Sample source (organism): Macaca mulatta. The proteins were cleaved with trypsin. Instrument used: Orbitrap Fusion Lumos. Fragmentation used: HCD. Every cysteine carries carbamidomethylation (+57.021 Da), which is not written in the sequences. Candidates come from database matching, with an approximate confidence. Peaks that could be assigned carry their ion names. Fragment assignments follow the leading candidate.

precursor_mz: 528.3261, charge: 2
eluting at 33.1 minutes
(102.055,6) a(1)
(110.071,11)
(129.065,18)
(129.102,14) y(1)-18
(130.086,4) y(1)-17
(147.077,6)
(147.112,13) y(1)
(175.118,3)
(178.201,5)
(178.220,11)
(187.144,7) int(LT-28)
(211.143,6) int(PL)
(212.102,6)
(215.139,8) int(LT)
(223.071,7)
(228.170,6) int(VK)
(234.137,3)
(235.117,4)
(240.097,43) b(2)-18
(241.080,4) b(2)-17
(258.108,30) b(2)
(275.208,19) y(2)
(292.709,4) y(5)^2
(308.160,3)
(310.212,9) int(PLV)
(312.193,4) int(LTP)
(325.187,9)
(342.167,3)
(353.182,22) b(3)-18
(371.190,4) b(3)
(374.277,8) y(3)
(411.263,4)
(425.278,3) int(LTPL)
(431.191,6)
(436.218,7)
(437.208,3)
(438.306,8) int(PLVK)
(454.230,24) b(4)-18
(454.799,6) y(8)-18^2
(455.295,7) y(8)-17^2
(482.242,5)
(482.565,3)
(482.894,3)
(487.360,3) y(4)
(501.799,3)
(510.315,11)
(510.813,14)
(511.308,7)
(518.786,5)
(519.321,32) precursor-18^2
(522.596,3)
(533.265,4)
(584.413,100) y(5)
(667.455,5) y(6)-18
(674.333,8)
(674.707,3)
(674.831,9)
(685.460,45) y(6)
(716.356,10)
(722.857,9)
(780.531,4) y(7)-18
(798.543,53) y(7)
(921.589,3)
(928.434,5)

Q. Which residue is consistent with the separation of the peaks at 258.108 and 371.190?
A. A residue mass of 113.084, that of leucine or isoleucine (L/I), matches the observed gap of 113.082.

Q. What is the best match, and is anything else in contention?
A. EQLTPLVKK
Confidence: firm

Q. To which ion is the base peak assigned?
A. The peak at m/z 584.413 comes from y(5), that is, the last 5 residues (PLVKK), charge 1+.

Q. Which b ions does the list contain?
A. b2 and b3.